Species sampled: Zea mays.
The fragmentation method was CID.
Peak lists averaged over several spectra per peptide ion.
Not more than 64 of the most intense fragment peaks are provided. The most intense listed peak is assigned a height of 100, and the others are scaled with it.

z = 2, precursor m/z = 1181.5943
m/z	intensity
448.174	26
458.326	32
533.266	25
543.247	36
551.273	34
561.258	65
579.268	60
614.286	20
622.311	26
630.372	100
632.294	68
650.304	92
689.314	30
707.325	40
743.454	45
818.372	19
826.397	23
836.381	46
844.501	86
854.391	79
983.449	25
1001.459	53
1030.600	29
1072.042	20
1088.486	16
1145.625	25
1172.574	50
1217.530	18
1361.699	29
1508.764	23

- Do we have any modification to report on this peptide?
  Modifications to report: none.

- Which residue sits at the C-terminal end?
  K, lysine.

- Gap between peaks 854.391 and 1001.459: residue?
  A difference of 147.068 is observed; it matches phenylalanine (F), residue mass 147.068.

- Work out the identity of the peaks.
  [(458.33, "y4"), (630.37, "y6"), (743.45, "y7"), (844.50, "y8"), (1030.60, "y10"), (1145.63, "y11"), (1361.70, "y13"), (1508.76, "y14"), (579.27, "b6"), (650.30, "b7"), (707.33, "b8"), (854.39, "b9"), (1001.46, "b10"), (1088.49, "b11"), (1217.53, "b12"), (448.17, "b5-H2O"), (561.26, "b6-H2O"), (632.29, "b7-H2O"), (689.31, "b8-H2O"), (836.38, "b9-H2O"), (983.45, "b10-H2O"), (551.27, "a6"), (622.31, "a7"), (826.40, "a9"), (1172.57, "precursor-H2O++")]

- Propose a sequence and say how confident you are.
  YGTGSIAGFFSEDSVTLGDLVVK - 0.99

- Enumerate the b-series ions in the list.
  b6, b7, b8, b9, b10, b11 and b12.